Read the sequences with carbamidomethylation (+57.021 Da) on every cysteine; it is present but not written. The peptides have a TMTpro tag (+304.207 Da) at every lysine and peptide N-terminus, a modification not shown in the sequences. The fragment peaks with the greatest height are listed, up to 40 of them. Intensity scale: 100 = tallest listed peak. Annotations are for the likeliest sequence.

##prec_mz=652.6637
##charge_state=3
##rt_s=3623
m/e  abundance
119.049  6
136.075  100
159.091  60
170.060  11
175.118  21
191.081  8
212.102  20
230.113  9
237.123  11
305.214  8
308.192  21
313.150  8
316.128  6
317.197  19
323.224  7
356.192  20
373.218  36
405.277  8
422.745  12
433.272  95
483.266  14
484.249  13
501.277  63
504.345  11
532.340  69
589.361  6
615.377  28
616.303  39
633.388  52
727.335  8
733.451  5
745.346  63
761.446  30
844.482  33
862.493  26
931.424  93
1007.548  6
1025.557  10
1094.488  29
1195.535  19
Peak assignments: 136.075: immonium Y | 159.091: immonium W | 175.118: y1 | 212.102: internal TQ-H2O | 230.113: internal TQ | 305.214: intact tag | 316.128: internal WE | 356.192: y3-NH3 | 373.218: y3 | 405.277: a1 | 433.272: b1 | 483.266: y4-H2O | 484.249: y4-NH3 | 501.277: y4 | 504.345: a2 | 532.340: b2 | 615.377: b3-H2O | 616.303: y5 | 633.388: b3 | 727.335: y6-H2O | 733.451: a4 | 745.346: y6 | 761.446: b4 | 844.482: b5-H2O | 862.493: b5 | 931.424: y7 | 1007.548: b6-H2O | 1025.557: b6 | 1094.488: y8 | 1195.535: y9
Peptide call: QVTQTYWEDQPTR (very high, 99%)
Modifications: only the fixed ones
Molecular formula: C80[13C]7H131N21[15N]2O28
Calculated mass: 1954.9709 Da
Mass error: -0.9 ppm
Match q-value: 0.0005
Species: Homo sapiens

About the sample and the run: The sample was sourced from Homo sapiens. Proteolysis: trypsin. Precursors were fragmented using HCD; instrument: Orbitrap Exploris 480.